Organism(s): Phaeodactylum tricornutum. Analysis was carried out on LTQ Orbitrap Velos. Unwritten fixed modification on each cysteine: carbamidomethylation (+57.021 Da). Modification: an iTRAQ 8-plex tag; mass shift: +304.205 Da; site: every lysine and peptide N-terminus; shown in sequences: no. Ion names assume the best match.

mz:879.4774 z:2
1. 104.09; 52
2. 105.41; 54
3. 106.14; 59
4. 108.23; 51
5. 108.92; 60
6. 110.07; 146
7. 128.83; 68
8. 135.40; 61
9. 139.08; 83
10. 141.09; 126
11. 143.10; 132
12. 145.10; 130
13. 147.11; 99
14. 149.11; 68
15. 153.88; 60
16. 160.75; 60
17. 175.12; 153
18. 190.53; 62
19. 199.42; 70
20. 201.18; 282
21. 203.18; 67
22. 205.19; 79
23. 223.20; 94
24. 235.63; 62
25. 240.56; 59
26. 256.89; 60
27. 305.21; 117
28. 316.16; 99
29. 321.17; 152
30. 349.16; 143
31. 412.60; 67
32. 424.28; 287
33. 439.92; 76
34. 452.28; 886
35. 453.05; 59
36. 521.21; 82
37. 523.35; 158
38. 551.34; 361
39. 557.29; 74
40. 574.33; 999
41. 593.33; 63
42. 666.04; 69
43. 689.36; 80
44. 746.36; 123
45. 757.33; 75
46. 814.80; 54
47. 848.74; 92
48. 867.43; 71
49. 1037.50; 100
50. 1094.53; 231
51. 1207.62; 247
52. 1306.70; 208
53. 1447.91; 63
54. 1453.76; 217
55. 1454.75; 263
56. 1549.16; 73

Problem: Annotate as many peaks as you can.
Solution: y1 +R = 175.12 | y6 = 574.33 | y7 +D = 689.36 | y8 +G = 746.36 | y11 +GPH = 1037.50 | y12 +G = 1094.53 | y13 +I = 1207.62 | y14 +V = 1306.70 | b1 +F = 452.28 | b2 +V = 551.34 | y3-17 = 316.16 | y6-17 = 557.29 | a1 = 424.28 | a2 = 523.35 | GGPH internal = 349.16 | immonium H = 110.07 | whole tag = 305.21

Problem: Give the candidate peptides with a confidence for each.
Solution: FVIGGPHGDAGLTGR
Certainty: 99%
Close rivals: none in contention

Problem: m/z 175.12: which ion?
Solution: Ion y1 is the peak at m/z 175.12: the last residue (R), charge 1+.

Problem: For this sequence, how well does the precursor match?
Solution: The mass error is -7.1 ppm, as the calculated m/z is 879.4836.

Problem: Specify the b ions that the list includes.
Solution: b1 and b2.